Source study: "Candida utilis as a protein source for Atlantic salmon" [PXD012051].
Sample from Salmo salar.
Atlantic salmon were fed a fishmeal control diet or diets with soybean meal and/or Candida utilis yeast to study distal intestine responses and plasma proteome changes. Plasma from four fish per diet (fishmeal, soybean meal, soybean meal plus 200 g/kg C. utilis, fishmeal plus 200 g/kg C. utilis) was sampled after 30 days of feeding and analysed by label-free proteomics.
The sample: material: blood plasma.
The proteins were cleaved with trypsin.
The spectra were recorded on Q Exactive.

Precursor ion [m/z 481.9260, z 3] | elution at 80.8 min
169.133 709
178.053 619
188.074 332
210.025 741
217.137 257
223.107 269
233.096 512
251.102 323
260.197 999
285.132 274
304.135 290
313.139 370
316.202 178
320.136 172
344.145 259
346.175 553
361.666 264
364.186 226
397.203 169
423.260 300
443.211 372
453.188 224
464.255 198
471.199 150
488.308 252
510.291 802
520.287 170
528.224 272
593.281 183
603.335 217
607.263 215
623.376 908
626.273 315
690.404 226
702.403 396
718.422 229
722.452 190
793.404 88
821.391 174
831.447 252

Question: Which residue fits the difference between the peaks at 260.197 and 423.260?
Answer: The two peaks differ by 163.063; this matches tyrosine (Y), residue mass 163.063.

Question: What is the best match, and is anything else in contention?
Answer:
1) GEFHGPPVLSYLK - 0.99

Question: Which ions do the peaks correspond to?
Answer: 260.197 = y2+, 304.135 = b6-H2O++, 313.139 = b6++, 346.175 = int(LSY-H2O), 361.666 = b7++, 364.186 = int(LSY), 423.260 = y3+, 453.188 = b4-H2O+, 471.199 = b4+, 510.291 = y4+, 528.224 = b5+, 607.263 = b6-H2O+, 623.376 = y5+, 793.404 = a8+, 821.391 = b8+
Another precursor seems to contribute: MEVDIDIK/2 at m/z 481.74, with 488.308 = y4+, 603.335 = y5+, 702.403 = y6+, 831.447 = y7+